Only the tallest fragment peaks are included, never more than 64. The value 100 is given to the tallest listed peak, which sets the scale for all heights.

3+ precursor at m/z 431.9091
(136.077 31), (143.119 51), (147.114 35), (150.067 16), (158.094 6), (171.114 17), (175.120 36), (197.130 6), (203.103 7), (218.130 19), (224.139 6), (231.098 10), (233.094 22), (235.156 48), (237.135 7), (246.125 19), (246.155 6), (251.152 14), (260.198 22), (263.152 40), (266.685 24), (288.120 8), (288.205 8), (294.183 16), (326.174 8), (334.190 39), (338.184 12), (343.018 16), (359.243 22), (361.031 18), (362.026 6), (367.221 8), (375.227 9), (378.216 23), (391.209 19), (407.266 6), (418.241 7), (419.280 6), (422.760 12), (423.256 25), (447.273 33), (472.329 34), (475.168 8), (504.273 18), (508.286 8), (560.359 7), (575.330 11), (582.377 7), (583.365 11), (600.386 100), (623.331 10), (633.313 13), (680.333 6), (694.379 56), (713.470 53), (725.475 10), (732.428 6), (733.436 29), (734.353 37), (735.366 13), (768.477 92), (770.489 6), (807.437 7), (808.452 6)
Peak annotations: 147.114 (y(1)), 260.198 (y(2)), 375.227 (y(3)), 504.273 (y(4)), 633.313 (y(5)), 734.353 (y(6)), 197.130 (b(2)), 334.190 (b(3)), 447.273 (b(4)), 224.139 (b(4)²⁺), 560.359 (b(5)), 419.280 (a(4))
Proposed peptide: PVHLITEEDLK
ID confidence: very strong, 99%
PTMs: none | Elemental formula: C58H96N14O19 | Calculated monoisotopic mass: 1292.6976 Da | Explained intensity: 18% | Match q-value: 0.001 | Species: Homo sapiens | Observed mass: 1292.705 Da | Specificity: one end was not made by the enzyme | Residues the ladder does not order: P1-V2

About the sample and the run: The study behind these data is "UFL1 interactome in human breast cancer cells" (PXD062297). In terms of species, the sample is from Homo sapiens. The digesting enzyme was trypsin. Setup: Q Exactive, HCD.